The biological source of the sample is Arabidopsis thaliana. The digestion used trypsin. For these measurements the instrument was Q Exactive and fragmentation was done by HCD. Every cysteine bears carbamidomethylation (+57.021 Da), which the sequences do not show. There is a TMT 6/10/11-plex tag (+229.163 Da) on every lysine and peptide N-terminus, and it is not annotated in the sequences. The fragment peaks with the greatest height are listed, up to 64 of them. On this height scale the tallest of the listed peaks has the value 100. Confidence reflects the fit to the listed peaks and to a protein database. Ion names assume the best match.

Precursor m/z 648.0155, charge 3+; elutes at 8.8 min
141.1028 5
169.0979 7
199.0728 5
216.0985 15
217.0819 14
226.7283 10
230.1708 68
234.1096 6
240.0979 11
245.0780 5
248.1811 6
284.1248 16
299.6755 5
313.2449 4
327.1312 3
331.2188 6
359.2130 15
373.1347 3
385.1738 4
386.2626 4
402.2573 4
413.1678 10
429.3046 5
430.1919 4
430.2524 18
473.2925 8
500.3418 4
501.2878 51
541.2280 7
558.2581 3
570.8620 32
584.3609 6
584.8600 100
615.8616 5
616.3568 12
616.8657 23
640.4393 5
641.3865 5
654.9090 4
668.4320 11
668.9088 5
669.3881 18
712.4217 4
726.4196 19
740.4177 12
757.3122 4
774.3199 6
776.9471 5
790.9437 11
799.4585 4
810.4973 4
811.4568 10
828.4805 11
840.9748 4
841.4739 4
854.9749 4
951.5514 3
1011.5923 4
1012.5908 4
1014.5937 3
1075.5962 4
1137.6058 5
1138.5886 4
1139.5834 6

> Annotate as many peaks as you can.
141.1028 int AP-CO | 169.0979 int AP | 216.0985 y2-H2O | 217.0819 y2-NH3 | 230.1708 whole tag | 234.1096 y2 | 245.0780 int DE | 284.1248 int PAD | 331.2188 a1 | 359.2130 b1 | 373.1347 int DEQ | 402.2573 a2 | 413.1678 int PADE | 429.3046 int AK | 430.2524 b2 | 473.2925 a3 | 500.3418 int AAK | 501.2878 b3 | 541.2280 int PADEQ | 584.8600 b8++ | 641.3865 a5 | 668.4320 int PAAAK | 668.9088 b10++ | 669.3881 b5 | 712.4217 a6 | 726.4196 b11++ | 740.4177 b6 | 757.3122 y7-NH3 | 774.3199 y7 | 790.9437 b12++ | 811.4568 b7 | 854.9749 b13++

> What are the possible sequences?
EAAPAAAKPADEQQS
Chance of being right: 90%

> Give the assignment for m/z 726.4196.
m/z 726.4196: b11++, the first 11 residues (EAAPAAAKPAD), charge 2+.

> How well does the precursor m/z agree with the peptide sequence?
Taking 648.0142 as the calculated m/z, the error equals +1.9 ppm.

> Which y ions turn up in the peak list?
y2 and y7.

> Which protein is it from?
14-3-3-like protein GF14 chi (GRF1, P42643), residues 253 to 267 (not unique: other genes encoding it, 2).